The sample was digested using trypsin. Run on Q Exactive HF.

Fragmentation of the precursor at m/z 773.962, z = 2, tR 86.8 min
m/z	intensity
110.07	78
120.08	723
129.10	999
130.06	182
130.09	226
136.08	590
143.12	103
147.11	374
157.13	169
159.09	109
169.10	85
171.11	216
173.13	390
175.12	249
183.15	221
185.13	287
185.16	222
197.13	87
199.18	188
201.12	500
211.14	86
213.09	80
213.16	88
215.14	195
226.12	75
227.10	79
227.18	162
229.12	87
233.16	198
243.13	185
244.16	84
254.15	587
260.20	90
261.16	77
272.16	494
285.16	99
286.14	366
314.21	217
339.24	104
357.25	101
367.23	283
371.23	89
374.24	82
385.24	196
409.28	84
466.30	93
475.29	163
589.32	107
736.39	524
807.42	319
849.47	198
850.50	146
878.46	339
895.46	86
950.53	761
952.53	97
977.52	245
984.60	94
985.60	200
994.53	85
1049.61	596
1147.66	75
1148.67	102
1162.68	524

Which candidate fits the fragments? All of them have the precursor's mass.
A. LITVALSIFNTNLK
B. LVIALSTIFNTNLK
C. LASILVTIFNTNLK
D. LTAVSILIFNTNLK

LASILVTIFNTNLK, option C. Count of matched b and y ions: 9 for A, 9 for B, 13 for C and 10 for D.

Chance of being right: 99%
Fragment ions: 129.10 (y1-H2O+); 950.53 (y8+); 120.08 (imm. F); 1049.61 (y9+); 254.15 (b3-H2O+); 736.39 (y6+); 1162.68 (y10+); 201.12 (SI internal); 272.16 (b3+); 173.13 (SI-CO internal); 147.11 (y1+); 185.13 (b2+); 367.23 (b4-H2O+); 130.09 (y1-NH3+); 185.16 (LV-CO internal); 314.21 (SIL internal); 233.16 (IF-CO internal); 849.47 (y7+); 385.24 (b4+); 215.14 (TI internal); 199.18 (IL-CO internal); 157.13 (a2+); 475.29 (y4+); 227.18 (IL internal); 589.32 (y5+); 357.25 (a4+); 260.20 (y2+); 213.16 (LV internal); 197.13 (TI-H2O internal); 244.16 (a3+); 374.24 (y3+); 261.16 (IF internal)